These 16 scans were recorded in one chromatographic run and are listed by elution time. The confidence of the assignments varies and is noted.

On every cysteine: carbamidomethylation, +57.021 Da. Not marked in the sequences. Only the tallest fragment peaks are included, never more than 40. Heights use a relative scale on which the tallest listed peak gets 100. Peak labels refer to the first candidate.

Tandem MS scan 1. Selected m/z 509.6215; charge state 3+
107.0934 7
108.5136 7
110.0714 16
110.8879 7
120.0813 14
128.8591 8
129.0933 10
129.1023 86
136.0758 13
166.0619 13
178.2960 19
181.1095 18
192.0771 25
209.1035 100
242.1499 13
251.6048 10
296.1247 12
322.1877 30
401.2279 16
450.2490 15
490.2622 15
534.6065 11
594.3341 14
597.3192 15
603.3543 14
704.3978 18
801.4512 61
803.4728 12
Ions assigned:
ion	m/z
y4	490.2622
y5	603.3543
y6	704.3978
y7	801.4512
y7++	401.2279
b2	209.1035
b3	322.1877
b4	450.2490
b5	597.3192
y1-H2O	129.1023
y10-NH3++	594.3341
a2	181.1095
IQ internal	242.1499
imm. H	110.0714
imm. F	120.0813
Peptide candidates:
* AHIQFKPTLSQQK via the M+1 peak 0.99

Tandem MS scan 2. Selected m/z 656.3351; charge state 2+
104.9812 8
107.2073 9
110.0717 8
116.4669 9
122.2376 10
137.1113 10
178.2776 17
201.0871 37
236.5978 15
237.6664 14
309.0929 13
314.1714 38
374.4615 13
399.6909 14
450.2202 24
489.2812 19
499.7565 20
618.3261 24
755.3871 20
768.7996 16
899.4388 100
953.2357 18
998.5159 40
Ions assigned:
ion	m/z
y4	489.2812
y5	618.3261
y6	755.3871
y8	899.4388
y8++	450.2202
y9	998.5159
y9++	499.7565
b2	201.0871
b3	314.1714
imm. H	110.0717
Peptide candidates:
* EALVGSHESNIR 0.99

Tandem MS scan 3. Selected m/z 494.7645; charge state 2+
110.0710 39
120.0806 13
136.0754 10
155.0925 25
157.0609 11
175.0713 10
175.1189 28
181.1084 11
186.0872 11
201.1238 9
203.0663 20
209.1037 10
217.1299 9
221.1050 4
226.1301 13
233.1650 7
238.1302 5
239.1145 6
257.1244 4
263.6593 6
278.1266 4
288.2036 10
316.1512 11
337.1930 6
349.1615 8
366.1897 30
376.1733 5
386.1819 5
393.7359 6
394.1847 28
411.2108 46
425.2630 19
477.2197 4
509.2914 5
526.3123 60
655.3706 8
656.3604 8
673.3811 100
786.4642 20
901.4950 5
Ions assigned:
ion	m/z
y1	175.1189
y2	288.2036
y3	425.2630
y4	526.3123
y4++	263.6593
y5	673.3811
y5++	337.1930
y6	786.4642
y6++	393.7359
y7	901.4950
b2	203.0663
b3	316.1512
y5-H2O	655.3706
a2	175.0713
TH-H2O internal	221.1050
TH internal	239.1145
FTH internal	386.1819
imm. H	110.0710
imm. F	120.0806
Peptide candidates:
* SDIFTHLR 0.99

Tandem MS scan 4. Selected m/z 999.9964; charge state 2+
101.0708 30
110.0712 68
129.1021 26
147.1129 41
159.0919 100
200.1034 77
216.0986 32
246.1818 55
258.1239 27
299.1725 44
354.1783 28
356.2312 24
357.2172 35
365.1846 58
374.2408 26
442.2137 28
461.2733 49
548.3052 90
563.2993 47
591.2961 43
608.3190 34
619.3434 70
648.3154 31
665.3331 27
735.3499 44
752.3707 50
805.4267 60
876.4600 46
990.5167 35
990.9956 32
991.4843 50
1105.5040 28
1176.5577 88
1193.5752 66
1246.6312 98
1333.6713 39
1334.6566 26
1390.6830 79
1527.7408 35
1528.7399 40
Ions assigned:
ion	m/z
y1	147.1129
y2	246.1818
y3	374.2408
y4	461.2733
y5	548.3052
y6	619.3434
y7	805.4267
y8	876.4600
y11	1246.6312
y12	1333.6713
y13	1390.6830
y14	1527.7408
b2	200.1034
b3	299.1725
b6	608.3190
b7	665.3331
b8	752.3707
b12	1193.5752
y1-H2O	129.1021
y3-H2O	356.2312
y3-NH3	357.2172
b6-NH3	591.2961
b7-NH3	648.3154
b8-NH3	735.3499
b11-NH3	1105.5040
b12-NH3	1176.5577
a1	101.0708
precursor-NH3++	990.9956
SQ internal	216.0986
AW internal	258.1239
PCLA internal	442.2137
imm. H	110.0712
imm. W	159.0919
y14 M+1	1528.7399
Peptide candidates:
* QAVTAHGSPCLAWASSQVK via the M+1 peak 0.99

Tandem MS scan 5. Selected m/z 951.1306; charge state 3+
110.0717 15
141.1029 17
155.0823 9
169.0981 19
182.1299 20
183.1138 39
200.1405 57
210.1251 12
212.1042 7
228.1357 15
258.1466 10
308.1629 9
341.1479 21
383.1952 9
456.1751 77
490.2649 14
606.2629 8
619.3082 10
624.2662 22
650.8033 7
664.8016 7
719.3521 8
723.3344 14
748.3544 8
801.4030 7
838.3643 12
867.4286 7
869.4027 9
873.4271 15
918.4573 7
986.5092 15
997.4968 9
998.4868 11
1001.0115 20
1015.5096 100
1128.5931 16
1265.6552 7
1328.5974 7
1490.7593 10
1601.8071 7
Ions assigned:
ion	m/z
y4	490.2649
y5	619.3082
y6	748.3544
y8	918.4573
y9	1015.5096
y10	1128.5931
y11	1265.6552
y14	1490.7593
y16++	867.4286
y19++	1001.0115
b2	228.1357
y2-NH3	258.1466
y9-H2O	997.4968
y9-NH3	998.4868
y15-NH3	1601.8071
y15-NH3++	801.4030
b2-H2O	210.1251
b3-NH3	308.1629
a2	200.1405
PA-CO internal	141.1029
PG internal	155.0823
PA internal	169.0981
PGG internal	212.1042
PGGE internal	341.1479
DPAV internal	383.1952
PGGED internal	456.1751
imm. H	110.0717
Peptide candidates:
* QVPAPGGEDPAVN[Deamidated]QGPAHLPGLEESQQK 0.75
* QVPAPGGEDPAVNQ[Deamidated]GPAHLPGLEESQQK 0.15

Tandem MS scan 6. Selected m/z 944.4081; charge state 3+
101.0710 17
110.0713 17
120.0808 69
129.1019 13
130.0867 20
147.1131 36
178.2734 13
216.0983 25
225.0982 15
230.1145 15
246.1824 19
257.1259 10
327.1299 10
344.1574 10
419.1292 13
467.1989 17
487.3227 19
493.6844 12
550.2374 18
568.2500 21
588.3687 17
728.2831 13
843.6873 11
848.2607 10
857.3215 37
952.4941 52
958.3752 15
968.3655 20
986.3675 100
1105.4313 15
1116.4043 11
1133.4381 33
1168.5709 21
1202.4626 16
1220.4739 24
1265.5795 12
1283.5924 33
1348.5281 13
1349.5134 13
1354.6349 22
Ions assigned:
ion	m/z
y1	147.1131
y2	246.1824
y4	487.3227
y5	588.3687
y8	952.4941
y10	1168.5709
y11	1283.5924
y12	1354.6349
b2	225.0982
b4	467.1989
b5	568.2500
b6	728.2831
b7	857.3215
b8	986.3675
b8++	493.6844
b9	1133.4381
b10	1220.4739
b11	1348.5281
b17++	968.3655
y1-H2O	129.1019
y1-NH3	130.0867
y11-H2O	1265.5795
b5-H2O	550.2374
b9-NH3	1116.4043
b10-H2O	1202.4626
a8	958.3752
SQ internal	216.0983
TQ internal	230.1145
QQ internal	257.1259
QNT internal	344.1574
imm. Q	101.0710
imm. H	110.0713
imm. F	120.0808
Peptide candidates:
* HSQNTCEEFSQQADSEGCFTQLVK via the M+1 peak 0.98

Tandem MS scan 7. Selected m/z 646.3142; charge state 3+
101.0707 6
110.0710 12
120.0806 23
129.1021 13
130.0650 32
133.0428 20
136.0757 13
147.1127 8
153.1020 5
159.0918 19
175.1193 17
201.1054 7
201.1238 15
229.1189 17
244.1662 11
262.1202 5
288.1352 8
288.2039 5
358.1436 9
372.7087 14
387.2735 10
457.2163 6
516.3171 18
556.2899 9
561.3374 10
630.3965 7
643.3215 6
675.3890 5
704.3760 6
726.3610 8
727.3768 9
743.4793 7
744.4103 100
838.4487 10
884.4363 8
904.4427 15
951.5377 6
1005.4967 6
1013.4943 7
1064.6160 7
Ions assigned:
ion	m/z
y1	175.1193
y2	288.2039
y3	387.2735
y4	516.3171
y6	744.4103
y6++	372.7087
y7	904.4427
y8	1005.4967
b5	556.2899
b6	643.3215
y6-NH3	727.3768
b3-H2O	288.1352
b7-H2O	726.3610
b9-H2O	1013.4943
EV-CO internal	201.1238
EV internal	229.1189
PME internal	358.1436
PMEV internal	457.2163
imm. H	110.0710
imm. F	120.0806
imm. C(cam)	133.0428
imm. W	159.0918
Peptide candidates:
* GTFIHSTWTCPMEVLR via the M+2 peak 0.99

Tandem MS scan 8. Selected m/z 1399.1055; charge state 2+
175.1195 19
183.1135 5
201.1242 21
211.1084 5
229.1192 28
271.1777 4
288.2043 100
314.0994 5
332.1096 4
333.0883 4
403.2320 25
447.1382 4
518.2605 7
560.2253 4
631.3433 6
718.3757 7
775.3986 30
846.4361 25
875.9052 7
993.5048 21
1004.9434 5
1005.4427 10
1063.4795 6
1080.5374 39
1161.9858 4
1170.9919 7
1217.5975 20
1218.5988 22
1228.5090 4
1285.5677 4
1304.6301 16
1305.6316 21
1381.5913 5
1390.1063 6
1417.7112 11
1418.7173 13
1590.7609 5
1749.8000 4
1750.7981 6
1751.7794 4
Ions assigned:
ion	m/z
y1	175.1195
y2	288.2043
y3	403.2320
y4	518.2605
y5	631.3433
y6	718.3757
y7	775.3986
y8	846.4361
y9	993.5048
y10	1080.5374
y11	1217.5975
y12	1304.6301
y13	1417.7112
y16	1749.8000
y19++	1004.9434
b2	229.1192
y2-NH3	271.1777
y22-NH3++	1161.9858
b2-H2O	211.1084
a2	201.1242
DSE-H2O internal	314.0994
DSE internal	332.1096
DCG internal	333.0883
DSED internal	447.1382
y19++ M+1	1005.4427
y11 M+1	1218.5988
y12 M+1	1305.6316
y13 M+1	1418.7173
y16 M+1	1750.7981
Peptide candidates:
* EVIDSEDGSDCGDLSHSFAGSLDDLR via the M+1 peak 0.99

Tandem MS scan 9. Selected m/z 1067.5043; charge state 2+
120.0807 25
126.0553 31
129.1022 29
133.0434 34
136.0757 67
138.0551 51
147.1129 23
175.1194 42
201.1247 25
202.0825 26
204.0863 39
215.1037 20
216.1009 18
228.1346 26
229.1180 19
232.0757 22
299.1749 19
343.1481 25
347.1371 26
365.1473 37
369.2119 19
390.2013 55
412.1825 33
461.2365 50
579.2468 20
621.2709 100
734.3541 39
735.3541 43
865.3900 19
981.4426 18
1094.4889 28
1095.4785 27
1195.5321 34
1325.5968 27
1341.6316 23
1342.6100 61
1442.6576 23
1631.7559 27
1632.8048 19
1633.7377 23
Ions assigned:
ion	m/z
y1	147.1129
y4	390.2013
y5	461.2365
y6	621.2709
y7	734.3541
y8	865.3900
b2	215.1037
y1-H2O	129.1022
NSY-H2O internal	347.1371
NSY internal	365.1473
imm. F	120.0807
imm. C(cam)	133.0434
imm. Y	136.0757
y7 M+1	735.3541
Peptide candidates:
* VDINSYVFTNNMICAGGEK via the M+2 peak 0.55
* VDINSYVFTNN[Deamidated]MICAGGEK via the M+1 peak 0.20
* VDINSYVFTN[Deamidated]NMICAGGEK via the M+1 peak 0.10

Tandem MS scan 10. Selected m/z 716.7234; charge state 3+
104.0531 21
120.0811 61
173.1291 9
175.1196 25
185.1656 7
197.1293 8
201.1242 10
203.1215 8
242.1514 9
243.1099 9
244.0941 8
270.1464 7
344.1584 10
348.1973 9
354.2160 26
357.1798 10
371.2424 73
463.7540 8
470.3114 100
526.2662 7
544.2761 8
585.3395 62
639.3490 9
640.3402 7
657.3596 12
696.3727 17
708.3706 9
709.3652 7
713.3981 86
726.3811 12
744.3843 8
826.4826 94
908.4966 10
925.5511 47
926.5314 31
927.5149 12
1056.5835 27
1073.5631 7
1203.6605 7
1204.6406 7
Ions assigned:
ion	m/z
y1	175.1196
y3	371.2424
y4	470.3114
y5	585.3395
y6	713.3981
y7	826.4826
y8	925.5511
y9	1056.5835
y10	1203.6605
b2	201.1242
b5	544.2761
b6	657.3596
y3-NH3	354.2160
y6-NH3	696.3727
y6-H2O++	348.1973
y16-NH3++	908.4966
b5-H2O	526.2662
b6-H2O	639.3490
b7-H2O	726.3811
b10-H2O	1073.5631
a2	173.1291
VP internal	197.1293
LQ internal	242.1514
NQ internal	243.1099
QD internal	244.0941
TNQ internal	344.1584
LQD internal	357.1798
imm. M	104.0531
imm. F	120.0811
Peptide candidates:
* VTNQTLSLSFMVLQDVPVR via the M+1 peak 0.99

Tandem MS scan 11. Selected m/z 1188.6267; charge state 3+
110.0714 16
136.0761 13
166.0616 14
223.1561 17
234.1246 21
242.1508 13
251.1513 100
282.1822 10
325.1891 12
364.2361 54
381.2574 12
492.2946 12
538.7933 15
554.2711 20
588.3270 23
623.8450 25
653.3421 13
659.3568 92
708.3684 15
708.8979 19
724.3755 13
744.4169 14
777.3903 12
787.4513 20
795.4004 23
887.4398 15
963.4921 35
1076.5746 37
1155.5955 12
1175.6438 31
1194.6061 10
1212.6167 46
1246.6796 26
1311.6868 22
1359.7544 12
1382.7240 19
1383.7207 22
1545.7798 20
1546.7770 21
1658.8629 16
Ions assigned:
ion	m/z
y6	659.3568
y7	787.4513
y11	1155.5955
y12	1212.6167
y13	1311.6868
y14	1382.7240
y15	1545.7798
y16	1658.8629
b2	251.1513
b3	364.2361
b4	492.2946
b6	708.3684
b7	795.4004
b9	963.4921
b10	1076.5746
b10++	538.7933
b11	1175.6438
b11++	588.3270
b12	1246.6796
b12++	623.8450
b13	1359.7544
b14++	708.8979
b15++	744.4169
y12-H2O	1194.6061
b7-H2O	777.3903
a2	223.1561
LQ internal	242.1508
PAL internal	282.1822
PLN internal	325.1891
imm. H	110.0714
imm. Y	136.0761
y14 M+1	1383.7207
y15 M+1	1546.7770
Peptide candidates:
* LHLQTDSPALVALGAVDMALYAVGGSSHKPLNMGK via the M+2 peak 0.99

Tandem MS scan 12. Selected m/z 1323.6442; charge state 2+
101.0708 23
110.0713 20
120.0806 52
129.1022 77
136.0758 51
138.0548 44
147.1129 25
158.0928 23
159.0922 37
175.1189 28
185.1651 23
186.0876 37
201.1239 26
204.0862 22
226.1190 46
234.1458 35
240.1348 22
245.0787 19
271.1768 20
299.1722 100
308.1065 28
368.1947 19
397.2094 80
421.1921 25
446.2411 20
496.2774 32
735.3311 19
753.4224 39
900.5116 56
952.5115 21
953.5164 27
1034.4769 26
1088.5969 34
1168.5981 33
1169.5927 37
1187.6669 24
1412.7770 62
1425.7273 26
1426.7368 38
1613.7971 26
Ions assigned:
ion	m/z
y1	147.1129
y2	234.1458
y3	397.2094
y4	496.2774
y7	753.4224
y9	952.5115
y11	1168.5981
y14	1425.7273
b2	186.0876
b3	299.1722
b4	446.2411
y1-H2O	129.1022
a2	158.0928
a3	271.1768
SI internal	201.1239
FC internal	308.1065
LFC internal	421.1921
imm. Q	101.0708
imm. F	120.0806
imm. Y	136.0758
imm. W	159.0922
y9 M+1	953.5164
y11 M+1	1169.5927
y14 M+1	1426.7368
Peptide candidates:
* NALFCLENAWGSISEAQGSLVYSK via the M+2 peak 0.85

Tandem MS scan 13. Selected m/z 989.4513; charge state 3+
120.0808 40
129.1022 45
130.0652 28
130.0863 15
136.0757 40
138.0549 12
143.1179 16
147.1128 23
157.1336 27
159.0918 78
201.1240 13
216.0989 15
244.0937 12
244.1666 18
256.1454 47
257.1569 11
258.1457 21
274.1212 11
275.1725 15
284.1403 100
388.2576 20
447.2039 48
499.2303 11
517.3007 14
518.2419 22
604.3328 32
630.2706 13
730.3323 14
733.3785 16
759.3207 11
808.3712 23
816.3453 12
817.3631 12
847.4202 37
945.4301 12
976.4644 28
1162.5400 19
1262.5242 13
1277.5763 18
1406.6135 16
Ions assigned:
ion	m/z
y1	147.1128
y2	275.1725
y3	388.2576
y4	517.3007
y5	604.3328
y6	733.3785
y7	847.4202
y8	976.4644
y9	1162.5400
y10	1277.5763
y11	1406.6135
y1-H2O	129.1022
y1-NH3	130.0863
y2-NH3	258.1457
a2	157.1336
SQ internal	216.0989
EN internal	244.0937
PW-CO internal	256.1454
WS internal	274.1212
PW internal	284.1403
PWY internal	447.2039
PWSQ internal	499.2303
PWSQM internal	630.2706
PWSQME internal	759.3207
imm. Y	136.0757
imm. W	159.0918
Peptide candidates:
* AIPWYPWSQMEGIEDWENESELQK via the M+1 peak 0.90

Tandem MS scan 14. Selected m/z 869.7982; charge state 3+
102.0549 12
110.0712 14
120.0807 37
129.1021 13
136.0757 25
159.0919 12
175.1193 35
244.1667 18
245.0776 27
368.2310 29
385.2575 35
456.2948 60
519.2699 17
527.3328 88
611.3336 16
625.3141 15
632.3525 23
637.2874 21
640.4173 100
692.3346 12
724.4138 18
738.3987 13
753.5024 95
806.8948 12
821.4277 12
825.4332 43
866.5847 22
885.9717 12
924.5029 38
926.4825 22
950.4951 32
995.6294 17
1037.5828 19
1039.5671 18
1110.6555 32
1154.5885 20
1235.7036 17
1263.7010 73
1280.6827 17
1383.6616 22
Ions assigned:
ion	m/z
y1	175.1193
y3	385.2575
y4	456.2948
y5	527.3328
y6	640.4173
y7	753.5024
y8	866.5847
y9	995.6294
y10	1110.6555
b6	611.3336
b7	724.4138
b9	926.4825
b10	1039.5671
b11	1154.5885
b14	1383.6616
b14++	692.3346
y3-NH3	368.2310
DE internal	245.0776
imm. E	102.0549
imm. H	110.0712
imm. F	120.0807
Peptide candidates:
* FGGVLHLSDLDGDGLDEIILAAPLR via the M+1 peak 0.99

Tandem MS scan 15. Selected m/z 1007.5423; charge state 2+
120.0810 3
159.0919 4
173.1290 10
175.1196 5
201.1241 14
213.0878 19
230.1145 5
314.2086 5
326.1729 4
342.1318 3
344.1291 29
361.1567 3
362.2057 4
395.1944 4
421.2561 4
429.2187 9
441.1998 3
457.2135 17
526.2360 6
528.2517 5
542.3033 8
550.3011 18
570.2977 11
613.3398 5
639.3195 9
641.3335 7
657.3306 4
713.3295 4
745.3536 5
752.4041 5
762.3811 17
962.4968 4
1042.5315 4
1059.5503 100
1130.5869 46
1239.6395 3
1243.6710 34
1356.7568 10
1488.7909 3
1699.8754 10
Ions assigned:
ion	m/z
y1	175.1196
y3	421.2561
y4	550.3011
y6	762.3811
y8	962.4968
y9	1059.5503
y10	1130.5869
y11	1243.6710
y12	1356.7568
y15	1699.8754
b2	201.1241
b3	314.2086
b6	657.3306
y6-NH3	745.3536
y9-NH3	1042.5315
y11-H2O++	613.3398
b6-H2O	639.3195
b7-H2O	752.4041
a2	173.1290
PD internal	213.0878
LPD internal	326.1729
PDE internal	342.1318
PDM internal	344.1291
PDEV internal	441.1998
LPDM internal	457.2135
PDMLL internal	570.2977
PDMLLA internal	641.3335
imm. F	120.0810
Peptide candidates:
* SLLPDMLLAPSIPDEVFR via the M+1 peak 0.99

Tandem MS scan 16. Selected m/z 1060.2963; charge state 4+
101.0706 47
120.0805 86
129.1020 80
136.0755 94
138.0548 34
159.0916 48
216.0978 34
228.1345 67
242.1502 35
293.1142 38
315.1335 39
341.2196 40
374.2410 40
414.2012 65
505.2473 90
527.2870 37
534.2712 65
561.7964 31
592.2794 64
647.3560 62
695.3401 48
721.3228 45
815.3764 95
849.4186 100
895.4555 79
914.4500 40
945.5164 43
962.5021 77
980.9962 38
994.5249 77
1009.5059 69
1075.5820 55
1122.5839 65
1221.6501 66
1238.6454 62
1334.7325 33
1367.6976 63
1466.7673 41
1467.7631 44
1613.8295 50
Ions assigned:
ion	m/z
y4	505.2473
y5	592.2794
y6	721.3228
y7	849.4186
y8	962.5021
y9	1075.5820
y10	1238.6454
y11	1367.6976
y12	1466.7673
y13	1613.8295
y16++	980.9962
y17++	1009.5059
b6	695.3401
b8	895.4555
b9	994.5249
b10	1122.5839
b10++	561.7964
b11	1221.6501
b12	1334.7325
y1-H2O	129.1020
SQ internal	216.0978
VQ internal	228.1345
IQ internal	242.1502
EY internal	293.1142
LVQ internal	341.2196
imm. Q	101.0706
imm. F	120.0805
imm. Y	136.0755
imm. W	159.0916
y12 M+1	1467.7631
Peptide candidates:
* STSKQYSLVQVIQASSQWVVGPSYFVEYLIKESPCTK via the M+1 peak 0.98

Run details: Organism(s): Zalophus californianus. Enzyme used for proteolysis: trypsin. Instrument used: Orbitrap Fusion Lumos.